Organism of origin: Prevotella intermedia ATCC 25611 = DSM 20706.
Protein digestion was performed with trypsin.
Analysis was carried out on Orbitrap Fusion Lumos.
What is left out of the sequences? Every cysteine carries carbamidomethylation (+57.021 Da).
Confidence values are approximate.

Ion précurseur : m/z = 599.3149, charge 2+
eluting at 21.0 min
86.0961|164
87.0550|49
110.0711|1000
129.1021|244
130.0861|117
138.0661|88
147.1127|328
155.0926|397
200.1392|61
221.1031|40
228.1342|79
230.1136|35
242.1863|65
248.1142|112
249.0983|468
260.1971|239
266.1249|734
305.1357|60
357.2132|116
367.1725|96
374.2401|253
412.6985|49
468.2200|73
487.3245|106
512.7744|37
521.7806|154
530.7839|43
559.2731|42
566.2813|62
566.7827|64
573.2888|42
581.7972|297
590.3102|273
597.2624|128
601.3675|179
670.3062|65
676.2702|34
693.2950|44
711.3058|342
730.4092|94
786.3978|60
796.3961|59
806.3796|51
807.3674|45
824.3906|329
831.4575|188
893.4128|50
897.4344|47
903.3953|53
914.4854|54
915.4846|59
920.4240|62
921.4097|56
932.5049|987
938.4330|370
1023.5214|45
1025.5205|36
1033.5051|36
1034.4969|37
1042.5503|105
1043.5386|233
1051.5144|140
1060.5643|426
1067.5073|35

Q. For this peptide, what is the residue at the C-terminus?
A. Lysine, symbol K.

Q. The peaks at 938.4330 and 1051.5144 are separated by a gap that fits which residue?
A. The spacing comes out at 113.0814. That corresponds to leucine or isoleucine (L/I), residue mass 113.0841.

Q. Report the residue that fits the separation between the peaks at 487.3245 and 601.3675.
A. They sit 114.0430 apart, and that matches asparagine (N) (residue mass 114.0429).

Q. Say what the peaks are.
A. 147.11 y1, 260.20 y2, 374.24 y3, 487.32 y4, 601.37 y5, 730.41 y6, 831.46 y7, 932.50 y8, 1060.56 y9, 530.78 y9^2, 266.12 b2, 367.17 b3, 468.22 b4, 597.26 b5, 711.31 b6, 824.39 b7, 412.70 b7^2, 938.43 b8, 1051.51 b9, 129.10 y1-H2O, 130.09 y1-NH3, 242.19 y2-H2O, 357.21 y3-NH3, 915.48 y8-NH3, 1042.55 y9-H2O, 1043.54 y9-NH3, 521.78 y9-H2O^2, 248.11 b2-H2O, 249.10 b2-NH3, 693.30 b6-H2O, 806.38 b7-H2O, 807.37 b7-NH3, 920.42 b8-H2O, 921.41 b8-NH3, 1033.51 b9-H2O, 1034.50 b9-NH3, 796.40 a7, 1023.52 a9, 590.31 p-H2O^2, 200.14 int(NL-CO), 228.13 int(NL), 230.11 int(QT), 86.10 imm L/I, 87.06 imm N, 110.07 imm H

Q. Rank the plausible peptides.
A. HQTTENLNLK
Reliability: 0.99

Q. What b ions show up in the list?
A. b2, b3, b4, b5, b6, b7, b8 and b9.

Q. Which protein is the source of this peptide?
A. Flavin oxidoreductase (CTM50_00415, A0A2D3N8F6), residues 50 to 59 (shared; other genes: 11).

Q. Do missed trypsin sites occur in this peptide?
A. No, none.